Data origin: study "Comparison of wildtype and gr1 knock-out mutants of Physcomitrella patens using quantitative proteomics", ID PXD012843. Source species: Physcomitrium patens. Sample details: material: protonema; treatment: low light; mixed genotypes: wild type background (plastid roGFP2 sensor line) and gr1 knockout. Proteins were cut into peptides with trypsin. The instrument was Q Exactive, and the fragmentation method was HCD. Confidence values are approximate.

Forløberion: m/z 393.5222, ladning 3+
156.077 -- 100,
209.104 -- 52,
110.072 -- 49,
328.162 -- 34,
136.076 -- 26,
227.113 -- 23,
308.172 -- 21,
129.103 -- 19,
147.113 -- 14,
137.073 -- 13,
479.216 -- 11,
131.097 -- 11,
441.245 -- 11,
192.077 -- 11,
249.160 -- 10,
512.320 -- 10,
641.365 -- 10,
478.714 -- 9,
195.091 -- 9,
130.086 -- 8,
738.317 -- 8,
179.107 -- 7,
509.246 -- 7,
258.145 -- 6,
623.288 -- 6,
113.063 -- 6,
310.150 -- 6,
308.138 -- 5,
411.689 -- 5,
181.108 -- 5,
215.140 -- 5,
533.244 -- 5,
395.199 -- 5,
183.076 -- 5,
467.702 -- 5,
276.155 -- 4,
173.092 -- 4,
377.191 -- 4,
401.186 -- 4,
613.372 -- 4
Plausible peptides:
1. AHVSNNDITAH, very high, 99%
Modified residues: none; Precursor mass error: -2.4 ppm; Bond coverage: 9 of 10; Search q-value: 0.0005; Order taken from the database: A1-H2
Identified fragments: 110.072 is immonium H; 156.077 is y1; 173.092 is internal TA; 181.108 is a2; 209.104 is b2; 215.140 is internal IT; 227.113 is y2; 308.172 is b3; 310.150 is y3-H2O; 328.162 is y3; 377.191 is b4-H2O; 395.199 is b4; 441.245 is y4; 509.246 is b5; 623.288 is b6; 738.317 is b7